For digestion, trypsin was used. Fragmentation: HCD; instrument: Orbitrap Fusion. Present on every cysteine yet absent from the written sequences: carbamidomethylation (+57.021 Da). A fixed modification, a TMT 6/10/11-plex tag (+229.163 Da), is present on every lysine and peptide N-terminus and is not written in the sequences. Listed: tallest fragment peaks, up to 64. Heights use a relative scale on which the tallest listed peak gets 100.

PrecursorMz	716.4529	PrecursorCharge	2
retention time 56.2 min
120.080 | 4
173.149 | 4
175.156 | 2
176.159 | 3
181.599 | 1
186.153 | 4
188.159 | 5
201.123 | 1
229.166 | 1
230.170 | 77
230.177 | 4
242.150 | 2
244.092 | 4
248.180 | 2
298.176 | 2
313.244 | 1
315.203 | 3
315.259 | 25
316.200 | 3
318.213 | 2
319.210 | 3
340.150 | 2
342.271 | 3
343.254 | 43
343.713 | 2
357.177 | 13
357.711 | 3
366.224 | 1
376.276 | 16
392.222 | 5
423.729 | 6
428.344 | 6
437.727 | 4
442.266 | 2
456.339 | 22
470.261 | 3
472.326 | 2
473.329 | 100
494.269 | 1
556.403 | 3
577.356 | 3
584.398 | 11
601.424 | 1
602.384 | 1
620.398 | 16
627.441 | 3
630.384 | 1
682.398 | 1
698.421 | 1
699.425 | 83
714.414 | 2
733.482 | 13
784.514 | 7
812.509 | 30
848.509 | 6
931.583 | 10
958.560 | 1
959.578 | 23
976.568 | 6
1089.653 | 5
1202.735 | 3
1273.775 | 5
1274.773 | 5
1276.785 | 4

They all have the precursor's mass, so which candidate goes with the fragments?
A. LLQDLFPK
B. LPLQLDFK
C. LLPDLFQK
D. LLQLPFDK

Choice A, LLQDLFPK. In terms of matched b and y ions, the counts are 13 for A, 3 for B, 5 for C and 7 for D.

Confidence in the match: 99%
Assigned peaks: 473.329: y2; 699.425: b4; 230.170: intact tag; 343.254: b1; 812.509: b5; 315.259: a1; 959.578: b6; 456.339: b2; 376.276: y1; 620.398: y3; 733.482: y4; 357.177: LQD internal; 584.398: b3; 931.583: a6; 784.514: a5; 848.509: y5; 428.344: a2; 976.568: y6; 1089.653: y7; 120.080: Imm-F; 244.092: QD internal; 556.403: a3; 470.261: LQDL internal; 242.150: LQ internal; 958.560: y6-18; 682.398: b4-17; 602.384: y3-18